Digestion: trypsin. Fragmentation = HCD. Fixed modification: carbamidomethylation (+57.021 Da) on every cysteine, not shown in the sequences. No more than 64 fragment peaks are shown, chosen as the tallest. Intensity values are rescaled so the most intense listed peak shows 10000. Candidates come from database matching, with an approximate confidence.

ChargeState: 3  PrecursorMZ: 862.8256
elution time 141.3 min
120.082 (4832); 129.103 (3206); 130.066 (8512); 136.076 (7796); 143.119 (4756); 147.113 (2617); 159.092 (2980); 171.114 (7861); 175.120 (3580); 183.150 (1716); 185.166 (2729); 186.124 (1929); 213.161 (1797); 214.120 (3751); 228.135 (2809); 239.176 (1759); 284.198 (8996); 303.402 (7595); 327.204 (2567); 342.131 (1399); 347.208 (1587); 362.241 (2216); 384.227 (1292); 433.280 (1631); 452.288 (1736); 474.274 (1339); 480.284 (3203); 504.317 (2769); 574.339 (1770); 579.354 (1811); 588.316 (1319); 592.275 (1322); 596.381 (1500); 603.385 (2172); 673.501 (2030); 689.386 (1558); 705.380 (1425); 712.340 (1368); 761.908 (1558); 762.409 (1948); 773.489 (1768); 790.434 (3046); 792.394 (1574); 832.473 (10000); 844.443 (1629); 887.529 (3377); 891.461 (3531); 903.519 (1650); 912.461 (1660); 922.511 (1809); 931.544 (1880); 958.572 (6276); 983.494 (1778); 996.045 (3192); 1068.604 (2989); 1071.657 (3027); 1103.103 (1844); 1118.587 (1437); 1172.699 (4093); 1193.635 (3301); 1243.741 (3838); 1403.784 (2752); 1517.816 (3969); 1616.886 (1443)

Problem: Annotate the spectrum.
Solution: 147.11 [y1 +K], 362.24 [y3 +SK], 433.28 [y4 +A], 504.32 [y5 +A], 603.39 [y6 +V], 773.49 [y8 +GI], 887.53 [y9 +N], 958.57 [y10 +A], 1071.66 [y11 +I], 1172.70 [y12 +T], 1243.74 [y13 +A], 1403.78 [y14 +C], 1517.82 [y15 +N], 1616.89 [y16 +V], 922.51 [y19^2+ +GGI], 996.05 [y20^2+ +F], 171.11 [b2 +GI], 284.20 [b3 +L], 596.38 [b6 +VNV], 129.10 [y1-18], 480.28 [b5-17], 579.35 [b6-17], 143.12 [a2], 185.17 [internal LV-28], 186.12 [internal VN-28], 213.16 [internal LV], 214.12 [internal VN], 228.14 [internal GGI], 327.20 [internal LVN], 384.23 [internal GIVN], 120.08 [imm(F)]

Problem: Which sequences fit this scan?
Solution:
1. GILVNVFGGIVNCATIANGIVAASKK - almost certain, 99%

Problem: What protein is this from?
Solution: Succinate--CoA ligase [GDP-forming] subunit beta, mitochondrial (ScsbetaG, Q9V470), residues 343 to 368 (shared; other genes: 1).

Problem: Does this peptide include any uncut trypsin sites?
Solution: The count is 1, after K25.

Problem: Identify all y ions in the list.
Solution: y1, y3, y4, y5, y6, y8, y9, y10, y11, y12, y13, y14, y15, y16, y19 and y20.